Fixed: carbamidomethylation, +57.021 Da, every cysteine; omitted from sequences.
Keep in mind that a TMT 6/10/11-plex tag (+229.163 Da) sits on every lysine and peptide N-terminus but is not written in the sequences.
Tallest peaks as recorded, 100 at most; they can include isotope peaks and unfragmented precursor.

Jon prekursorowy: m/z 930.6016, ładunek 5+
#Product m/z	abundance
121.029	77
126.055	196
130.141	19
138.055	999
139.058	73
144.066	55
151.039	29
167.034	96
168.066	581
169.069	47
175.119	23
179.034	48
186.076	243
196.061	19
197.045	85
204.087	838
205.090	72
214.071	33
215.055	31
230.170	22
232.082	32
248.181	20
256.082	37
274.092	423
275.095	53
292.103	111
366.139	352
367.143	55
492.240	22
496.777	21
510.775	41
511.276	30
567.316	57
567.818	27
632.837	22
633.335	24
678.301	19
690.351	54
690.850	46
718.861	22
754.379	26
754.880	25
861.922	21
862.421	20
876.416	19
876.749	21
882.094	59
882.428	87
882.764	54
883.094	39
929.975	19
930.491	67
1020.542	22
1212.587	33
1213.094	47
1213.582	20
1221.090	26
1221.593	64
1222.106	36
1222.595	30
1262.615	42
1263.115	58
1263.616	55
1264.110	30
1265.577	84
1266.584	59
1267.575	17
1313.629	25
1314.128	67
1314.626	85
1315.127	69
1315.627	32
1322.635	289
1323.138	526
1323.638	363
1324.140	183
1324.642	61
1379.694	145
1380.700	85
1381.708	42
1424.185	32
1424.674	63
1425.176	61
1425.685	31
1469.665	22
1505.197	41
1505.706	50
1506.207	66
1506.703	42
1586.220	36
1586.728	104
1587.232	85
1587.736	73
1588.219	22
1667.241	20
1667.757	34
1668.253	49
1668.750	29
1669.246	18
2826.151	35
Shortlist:
1) YRGTAGNALMDGASQLMGENR carrying about 2206 Da of N-glycan of unsettled composition, taking the precursor as the M+2 isotope peak	highly likely, 90%
Precursor neutral mass: 4647.972 Da
Fragment ions: y1 (175.119); b8 (1020.542); b8(2+) (510.775); b9(2+) (567.316); b10(2+) (632.837); b11 (1379.694); b11(2+) (690.351); b12(2+) (718.861); b13(2+) (754.379); b15(2+) (861.922); HexNAc fragment oxonium (138.055); HexNAc fragment oxonium (144.066); HexNAc-2H2O oxonium (168.066); HexNAc-H2O oxonium (186.076); HexNAc oxonium (204.087); NeuAc-H2O oxonium (274.092); NeuAc oxonium (292.103); HexHexNAc oxonium (366.139); Y1(3+) (882.094); Y0(2+) (1221.090); Y1(2+) (1322.635); Y2(2+) (1424.185); Y3(2+) (1505.197); Y4(2+) (1586.220); Y5(2+) (1667.241); intact tag (230.170); reporter ion (130.141); HexNAc fragment oxonium 13C (139.058); HexNAc-2H2O oxonium 13C (169.069); HexNAc oxonium 13C (205.090); NeuAc-H2O oxonium 13C (275.095); HexHexNAc oxonium 13C (367.143); b8(2+) 13C (511.276); b9(2+) 13C (567.818); b10(2+) 13C (633.335); b11(2+) 13C (690.850); b13(2+) 13C (754.880); b15(2+) 13C (862.421); Y1(3+) 13C (882.428); Y1(3+) 13C2 (882.764); Y1(3+) 13C3 (883.094); Y0(2+) 13C (1221.593); Y1(2+) 13C (1323.138); Y1(2+) 13C2 (1323.638); Y1(2+) 13C3 (1324.140); b11 13C (1380.700); b11 13C2 (1381.708); Y2(2+) 13C (1424.674); Y2(2+) 13C2 (1425.176); Y2(2+) 13C3 (1425.685); Y3(2+) 13C (1505.706); Y3(2+) 13C2 (1506.207); Y3(2+) 13C3 (1506.703); Y4(2+) 13C (1586.728); Y4(2+) 13C2 (1587.232); Y4(2+) 13C3 (1587.736)

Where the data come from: The sample under study is from Homo sapiens. Experimental condition: material: lung tissue; clinical group: never-smoker lung adenocarcinoma without EGFR or ALK alteration; extract: tryptic peptides, high-pH reversed-phase fraction, global proteome; fraction: 7. The proteins had been digested by trypsin. Run on Q Exactive, fragmented with HCD.